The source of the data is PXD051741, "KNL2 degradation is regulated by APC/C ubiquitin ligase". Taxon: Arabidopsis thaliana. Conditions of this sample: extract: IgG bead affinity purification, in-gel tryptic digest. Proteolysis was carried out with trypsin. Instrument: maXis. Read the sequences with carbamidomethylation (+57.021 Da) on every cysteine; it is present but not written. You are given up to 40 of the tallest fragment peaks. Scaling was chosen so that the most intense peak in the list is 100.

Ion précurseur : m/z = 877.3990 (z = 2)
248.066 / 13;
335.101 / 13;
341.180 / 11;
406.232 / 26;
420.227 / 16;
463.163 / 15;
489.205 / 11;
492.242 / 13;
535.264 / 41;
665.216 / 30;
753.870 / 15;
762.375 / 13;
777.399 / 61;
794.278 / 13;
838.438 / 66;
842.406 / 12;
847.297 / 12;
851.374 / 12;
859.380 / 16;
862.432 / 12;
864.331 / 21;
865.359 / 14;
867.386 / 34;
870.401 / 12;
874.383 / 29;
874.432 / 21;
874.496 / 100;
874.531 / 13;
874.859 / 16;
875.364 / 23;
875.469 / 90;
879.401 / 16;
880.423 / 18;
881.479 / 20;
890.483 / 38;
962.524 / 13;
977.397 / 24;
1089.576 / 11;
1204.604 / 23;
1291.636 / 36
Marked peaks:
- 406.23: y4
- 535.26: y5
- 777.40: y7
- 890.48: y8
- 1089.58: y10
- 1204.60: y11
- 1291.64: y12
- 753.87: y14(2+)
- 248.07: b2
- 335.10: b3
- 463.16: b4
- 665.22: b6
- 977.40: b9
- 847.30: b8-NH3
Proposed peptide: CSSQSDQAIEIETASK [0.99]
Modifications: only the fixed ones | Elemental formula: C69H116N20O31S | Calculated mass: 1752.7836 Da | Intensity explained: 36% | Bond coverage: 9 of 15 | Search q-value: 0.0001 | Residues the ladder does not order: C1-S2, Q7-A8, E10-I11, T13-K16